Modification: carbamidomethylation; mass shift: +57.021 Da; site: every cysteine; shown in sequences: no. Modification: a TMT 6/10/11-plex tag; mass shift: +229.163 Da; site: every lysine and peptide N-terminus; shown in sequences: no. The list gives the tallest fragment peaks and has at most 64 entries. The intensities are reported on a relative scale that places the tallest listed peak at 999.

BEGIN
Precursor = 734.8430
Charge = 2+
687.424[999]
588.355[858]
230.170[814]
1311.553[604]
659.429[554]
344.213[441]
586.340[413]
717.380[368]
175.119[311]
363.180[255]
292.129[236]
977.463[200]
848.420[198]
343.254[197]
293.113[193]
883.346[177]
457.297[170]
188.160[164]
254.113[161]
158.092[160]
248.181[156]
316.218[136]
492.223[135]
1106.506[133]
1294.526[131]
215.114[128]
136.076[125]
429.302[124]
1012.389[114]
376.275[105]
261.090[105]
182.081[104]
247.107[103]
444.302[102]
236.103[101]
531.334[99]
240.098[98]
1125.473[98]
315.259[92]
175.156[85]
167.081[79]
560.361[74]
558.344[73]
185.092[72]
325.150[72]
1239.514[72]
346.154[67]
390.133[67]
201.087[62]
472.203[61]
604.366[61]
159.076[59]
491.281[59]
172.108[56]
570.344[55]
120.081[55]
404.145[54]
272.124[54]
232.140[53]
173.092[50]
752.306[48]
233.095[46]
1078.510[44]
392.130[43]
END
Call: NIEMMEEMGR (0.99)
Monoisotopic mass: 1467.6723 Da; Precursor error: -0.6 ppm; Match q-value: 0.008; Peptide ends: one end was not made by the enzyme
Fragment matches: y1 175.119, y2 232.140, y3 363.180, y4 492.223, y6 752.306, y7 883.346, y8 1012.389, y9 1125.473, b1 344.213, b2 457.297, b3 586.340, b4 717.380, b5 848.420, b6 977.463, b7 1106.506, y1-17 158.092, y2-17 215.114, y3-17 346.154, a1 316.218, a2 429.302, a3 558.344, a7 1078.510, internal-MEE 390.133, internal-EMM 392.130, intact tag 230.170

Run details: The study compares the proteome response to acute heat shock in three amphipod species, two cold-adapted endemics and one widespread Holarctic species. Animals acclimated at 6 °C were exposed to 24.6 °C or kept at 6 °C for 24 h, with additional pre-exposure controls and a pooled reference, multiplexed by TMT 10-plex labelling. Sample details: organism: Eulimnogammarus verrucosus; material: whole body; mixed conditions: heat shock (24.6 °C, 24 h), control 6 °C before and after exposition, pooled reference. Digestion enzyme: trypsin. The mass spectrometer was Q Exactive. The software merged each recognised isotope cluster into one peak at charge 1.